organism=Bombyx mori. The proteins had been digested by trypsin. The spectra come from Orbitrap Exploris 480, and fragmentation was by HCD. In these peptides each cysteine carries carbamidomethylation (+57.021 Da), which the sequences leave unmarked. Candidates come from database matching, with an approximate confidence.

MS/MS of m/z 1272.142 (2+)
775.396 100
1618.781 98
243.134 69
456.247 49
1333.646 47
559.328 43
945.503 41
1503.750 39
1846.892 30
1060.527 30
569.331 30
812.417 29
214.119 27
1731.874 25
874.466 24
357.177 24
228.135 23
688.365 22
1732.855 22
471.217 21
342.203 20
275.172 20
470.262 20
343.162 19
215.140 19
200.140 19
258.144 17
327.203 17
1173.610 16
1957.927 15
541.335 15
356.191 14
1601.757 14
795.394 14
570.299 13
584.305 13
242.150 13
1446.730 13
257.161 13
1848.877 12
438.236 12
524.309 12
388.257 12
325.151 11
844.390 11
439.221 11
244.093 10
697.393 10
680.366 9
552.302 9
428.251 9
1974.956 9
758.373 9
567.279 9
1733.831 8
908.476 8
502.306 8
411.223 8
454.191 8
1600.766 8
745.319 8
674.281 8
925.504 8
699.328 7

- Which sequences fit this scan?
  IEVNLQDIN[Deamidated]GICLDAVSEGNIQK (99%)

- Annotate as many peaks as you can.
  200.140 (int NL-28) | 214.119 (int VN) | 215.140 (a2) | 228.135 (int NL) | 242.150 (int LQ) | 243.134 (b2) | 244.093 (int QD) | 257.161 (y2-18) | 258.144 (y2-17) | 275.172 (y2) | 325.151 (int EVN-18) | 327.203 (int VNL) | 342.203 (b3) | 343.162 (int EVN) | 356.191 (int NLQ) | 357.177 (int LQD) | 388.257 (y3) | 428.251 (a4) | 438.236 (b4-18) | 439.221 (b4-17) | 456.247 (b4) | 470.262 (int LQDI) | 502.306 (y4) | 541.335 (a5) | 552.302 (b5-17) | 569.331 (b5) | 680.366 (b6-17) | 688.365 (y6) | 697.393 (b6) | 758.373 (y7-17) | 775.396 (y7) | 795.394 (b7-17) | 812.417 (b7) | 874.466 (y8) | 908.476 (b8-17) | 925.504 (b8) | 945.503 (y9) | 1060.527 (y10) | 1173.610 (y11) | 1333.646 (y12) | 1446.730 (y13) | 1503.750 (y14) | 1600.766 (y15-18) | 1601.757 (y15-17) | 1618.781 (y15) | 1731.874 (y16) | 1846.892 (y17) | 1957.927 (y18-17) | 1974.956 (y18)